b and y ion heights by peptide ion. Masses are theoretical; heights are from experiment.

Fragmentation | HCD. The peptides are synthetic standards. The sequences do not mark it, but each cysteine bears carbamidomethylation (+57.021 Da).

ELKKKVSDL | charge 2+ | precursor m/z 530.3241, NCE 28
132.102 6 y1
243.134 7 b2
247.129 14 y2
334.161 10 y3
407.263 5 b7 2+
409.261 36 y7 2+
433.229 3 y4
464.777 100 b8 2+
465.803 50 y8 2+
499.324 2 b4
561.324 22 y5
627.419 4 b5
689.419 42 y6
726.487 11 b6
813.519 5 b7
817.514 35 y7
928.546 6 b8

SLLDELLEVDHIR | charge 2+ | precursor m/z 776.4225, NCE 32
175.119 17 y1
201.123 88 b2
288.203 11 y2
314.207 14 b3
425.262 57 y3
429.234 18 b4
441.246 3 y7 2+
497.788 5 y8 2+
540.289 49 y4
558.277 22 b5
562.309 7 y9 2+
619.822 11 y10 2+
639.357 45 y5
671.361 12 b6
676.364 24 y11 2+
732.906 3 y12 2+
768.400 88 y6
784.445 3 b7
881.484 100 y7
913.488 2 b8
994.568 46 y8
1123.611 26 y9
1238.638 54 y10
1264.642 2 b11
1351.722 21 y11

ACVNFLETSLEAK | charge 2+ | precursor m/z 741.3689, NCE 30
147.113 8 y1
218.150 20 y2
232.075 100 b2
331.143 15 b3
347.193 12 y3
445.186 8 b4
460.277 12 y4
547.309 14 y5
592.255 12 b5
648.356 33 y6
705.339 2 b6
777.399 54 y7
890.483 71 y8
1037.551 49 y9
1135.545 2 b10
1151.594 71 y10
1250.663 43 y11

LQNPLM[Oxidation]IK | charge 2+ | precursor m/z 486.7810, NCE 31
147.113 8 y1
242.150 85 b2
260.197 10 y2
309.188 18 y5 2+
356.193 13 b3
407.232 29 y3
520.316 10 y4
617.369 87 y5
731.412 100 y6
859.471 6 y7

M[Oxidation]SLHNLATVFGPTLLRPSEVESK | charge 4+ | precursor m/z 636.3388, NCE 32
147.113 12 y1
234.145 33 y2
300.134 3 b5 2+
356.676 9 b6 2+
363.187 3 y3
392.195 5 b7 2+
442.718 7 b8 2+
452.589 14 y12 3+
462.256 4 y4
485.218 4 b4
522.788 9 y9 2+
579.330 10 y10 2+
599.261 9 b5
629.854 9 y11 2+
678.380 44 y12 2+
706.891 82 y13 2+
712.345 14 b6
775.383 6 y7
780.425 100 y14 2+
783.382 21 b7
829.959 9 y15 2+
880.483 16 y16 2+
884.429 19 b8
931.484 3 y8
983.498 9 b9
1044.568 5 y9
1157.652 3 y10
1187.588 2 b11
1258.700 3 y11

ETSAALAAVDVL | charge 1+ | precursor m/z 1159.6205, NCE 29
231.098 4 b2
231.170 3 y2
318.130 3 b3
346.197 3 y3
389.167 10 b4
445.266 3 y4
460.204 50 b5
516.303 2 y5
573.288 57 b6
587.340 4 y6
644.325 100 b7
700.424 3 y7
715.362 97 b8
814.430 36 b9
929.457 33 b10
1028.526 7 b11

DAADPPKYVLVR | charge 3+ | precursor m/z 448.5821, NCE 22
187.071 23 b2
258.108 5 b3
274.187 1 y2
373.135 4 b4
387.271 6 y3
437.779 4 y7 2+
486.305 100 y8 2+
543.819 14 y9 2+
579.338 62 y10 2+
614.856 4 y11 2+
649.403 2 y5
874.551 2 y7